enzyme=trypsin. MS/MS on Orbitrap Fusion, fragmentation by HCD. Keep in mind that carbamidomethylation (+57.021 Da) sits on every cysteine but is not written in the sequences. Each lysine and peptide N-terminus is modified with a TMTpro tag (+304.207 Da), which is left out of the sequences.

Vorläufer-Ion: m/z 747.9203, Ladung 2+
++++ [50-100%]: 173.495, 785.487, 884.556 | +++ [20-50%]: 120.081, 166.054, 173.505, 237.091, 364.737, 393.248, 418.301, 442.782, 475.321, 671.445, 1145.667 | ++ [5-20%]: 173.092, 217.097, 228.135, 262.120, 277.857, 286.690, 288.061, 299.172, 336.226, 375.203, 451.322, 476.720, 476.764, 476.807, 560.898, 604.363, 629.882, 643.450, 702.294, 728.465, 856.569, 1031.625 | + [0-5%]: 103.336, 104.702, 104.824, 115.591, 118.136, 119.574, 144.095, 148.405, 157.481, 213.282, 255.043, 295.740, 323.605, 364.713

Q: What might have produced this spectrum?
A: LGPVGGVFNLAM[+15.9949] [0.99]

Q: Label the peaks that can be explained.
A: 166.054 (y1) | 237.091 (y2) | 418.301 (b1) | 475.321 (b2) | 671.445 (b4) | 728.465 (b5) | 785.487 (b6) | 884.556 (b7) | 1031.625 (b8) | 1145.667 (b9) | 173.092 (y2-64) | 643.450 (a4) | 228.135 (int NL) | 262.120 (int FN) | 299.172 (int NLA) | 375.203 (int FNL) | 120.081 (F immonium)

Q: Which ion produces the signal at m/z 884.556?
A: Identity of m/z 884.556: b7 - the first 7 residues (LGPVGGV), charge 1+.

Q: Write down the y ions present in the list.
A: y1 and y2.

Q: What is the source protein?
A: Fatty acid synthase (Fasn, P19096), residues 1955 to 1966.